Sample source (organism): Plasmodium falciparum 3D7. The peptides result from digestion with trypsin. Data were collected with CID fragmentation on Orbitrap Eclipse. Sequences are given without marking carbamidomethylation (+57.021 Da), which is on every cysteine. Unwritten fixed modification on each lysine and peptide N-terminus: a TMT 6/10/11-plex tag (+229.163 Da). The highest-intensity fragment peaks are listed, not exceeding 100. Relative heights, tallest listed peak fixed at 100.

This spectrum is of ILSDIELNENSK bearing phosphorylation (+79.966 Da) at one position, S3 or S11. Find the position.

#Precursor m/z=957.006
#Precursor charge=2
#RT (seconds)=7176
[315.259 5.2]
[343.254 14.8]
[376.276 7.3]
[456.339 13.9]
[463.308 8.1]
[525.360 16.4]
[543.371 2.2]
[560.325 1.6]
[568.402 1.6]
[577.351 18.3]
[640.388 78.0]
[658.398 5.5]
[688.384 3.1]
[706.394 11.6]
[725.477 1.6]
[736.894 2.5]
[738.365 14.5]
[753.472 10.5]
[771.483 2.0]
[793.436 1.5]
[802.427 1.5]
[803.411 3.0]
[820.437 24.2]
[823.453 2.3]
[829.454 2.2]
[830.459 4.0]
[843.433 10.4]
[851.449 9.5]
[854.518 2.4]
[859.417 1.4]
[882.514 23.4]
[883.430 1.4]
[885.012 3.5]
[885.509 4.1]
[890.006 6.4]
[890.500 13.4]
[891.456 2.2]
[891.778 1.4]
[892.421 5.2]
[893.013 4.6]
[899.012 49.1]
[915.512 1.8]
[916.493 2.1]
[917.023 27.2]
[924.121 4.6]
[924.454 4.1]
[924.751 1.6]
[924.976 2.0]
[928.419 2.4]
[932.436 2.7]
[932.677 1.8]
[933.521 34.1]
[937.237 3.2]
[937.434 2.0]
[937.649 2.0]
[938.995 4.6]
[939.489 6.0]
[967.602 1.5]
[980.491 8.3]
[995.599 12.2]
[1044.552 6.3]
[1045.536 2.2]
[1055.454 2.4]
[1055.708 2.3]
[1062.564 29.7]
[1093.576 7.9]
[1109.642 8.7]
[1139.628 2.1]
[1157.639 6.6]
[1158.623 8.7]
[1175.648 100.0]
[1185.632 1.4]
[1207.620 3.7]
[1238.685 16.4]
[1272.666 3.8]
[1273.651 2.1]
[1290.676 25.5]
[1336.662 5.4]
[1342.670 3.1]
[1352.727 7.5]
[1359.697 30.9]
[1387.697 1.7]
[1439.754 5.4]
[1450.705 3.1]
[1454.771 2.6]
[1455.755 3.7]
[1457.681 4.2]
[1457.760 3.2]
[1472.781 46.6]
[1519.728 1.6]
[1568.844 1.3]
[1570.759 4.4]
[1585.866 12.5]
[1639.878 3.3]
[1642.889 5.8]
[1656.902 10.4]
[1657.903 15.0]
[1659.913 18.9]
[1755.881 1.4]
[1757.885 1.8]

It is on S3, making the peptide ILS[Phospho]DIELNENSK. A modification at S3 accounts for y6 at 933.521, y7 at 1062.564 and y8 at 1175.648, whereas one at S11 does not.

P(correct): 0.99
Ions assigned: y8 = 1175.65, b4-H3PO4 = 640.39, y11-H3PO4 = 1472.78, y6 = 933.52, y10-H3PO4 = 1359.70, y7 = 1062.56, y9 = 1290.68, y5 = 820.44, b6-H3PO4 = 882.51, y3 = 577.35, b9-H3PO4 = 1238.69, b3-H3PO4 = 525.36, b1 = 343.25, b4 = 738.37, b2 = 456.34, b7-H3PO4 = 995.60, y4 = 706.39, b5-H3PO4 = 753.47, b5 = 851.45, y8-NH3 = 1158.62, b8-H3PO4 = 1109.64, b6 = 980.49, y2 = 463.31, b7 = 1093.58, b10-H3PO4 = 1352.73, y1 = 376.28, y8-H2O = 1157.64, y7-H2O = 1044.55, b11-H3PO4 = 1439.75, b9 = 1336.66, a1 = 315.26, y11 = 1570.76, y10 = 1457.68, y9-H2O = 1272.67, b8 = 1207.62, b10 = 1450.71, y4-H2O = 688.38, y5-NH3 = 803.41, y11-H3PO4^2 = 736.89, a5 = 823.45, y7-NH3 = 1045.54, y9-NH3 = 1273.65, y6-NH3 = 916.49, y6-H2O = 915.51, y3-NH3 = 560.33, b11-H2O = 1519.73, y5-H2O = 802.43